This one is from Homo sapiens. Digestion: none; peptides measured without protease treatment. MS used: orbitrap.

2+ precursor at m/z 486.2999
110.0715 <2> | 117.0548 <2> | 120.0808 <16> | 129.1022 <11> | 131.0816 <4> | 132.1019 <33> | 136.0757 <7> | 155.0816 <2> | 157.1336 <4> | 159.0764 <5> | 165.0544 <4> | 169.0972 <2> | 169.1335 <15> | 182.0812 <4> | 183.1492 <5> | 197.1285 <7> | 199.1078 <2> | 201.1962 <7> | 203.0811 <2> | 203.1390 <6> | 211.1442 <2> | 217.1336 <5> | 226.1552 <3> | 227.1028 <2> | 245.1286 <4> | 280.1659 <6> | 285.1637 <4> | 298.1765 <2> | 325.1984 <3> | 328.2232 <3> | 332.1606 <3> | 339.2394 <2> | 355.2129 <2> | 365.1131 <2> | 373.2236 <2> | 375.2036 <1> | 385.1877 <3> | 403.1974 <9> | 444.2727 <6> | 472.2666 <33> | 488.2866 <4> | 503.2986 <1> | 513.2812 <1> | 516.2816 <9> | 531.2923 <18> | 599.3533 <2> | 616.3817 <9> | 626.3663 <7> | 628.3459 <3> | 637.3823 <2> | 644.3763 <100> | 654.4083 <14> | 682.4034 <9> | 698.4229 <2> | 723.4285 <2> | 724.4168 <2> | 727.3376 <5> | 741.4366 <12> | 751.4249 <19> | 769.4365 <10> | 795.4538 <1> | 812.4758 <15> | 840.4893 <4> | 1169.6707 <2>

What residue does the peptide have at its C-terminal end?
It is leucine or isoleucine (L/I).

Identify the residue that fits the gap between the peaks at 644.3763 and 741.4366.
The interval measures 97.0603 and matches proline (P), residue mass 97.0528.

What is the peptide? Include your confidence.
KPFSALPVL
Certainty: very high

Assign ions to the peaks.
132.10 -> y1, 328.22 -> y3, 226.16 -> b2, 373.22 -> b3, 531.29 -> b5, 644.38 -> b6, 741.44 -> b7, 355.21 -> b3-18, 513.28 -> b5-18, 626.37 -> b6-18, 503.30 -> a5, 616.38 -> a6, 131.08 -> internal SA-28, 159.08 -> internal SA, 169.13 -> internal PV-28, 183.15 -> internal LP-28, 197.13 -> internal PV, 211.14 -> internal LP, 217.13 -> internal PF-28, 245.13 -> internal PF, 332.16 -> internal PFS, 403.20 -> internal PFSA, 516.28 -> internal PFSAL, 120.08 -> F immonium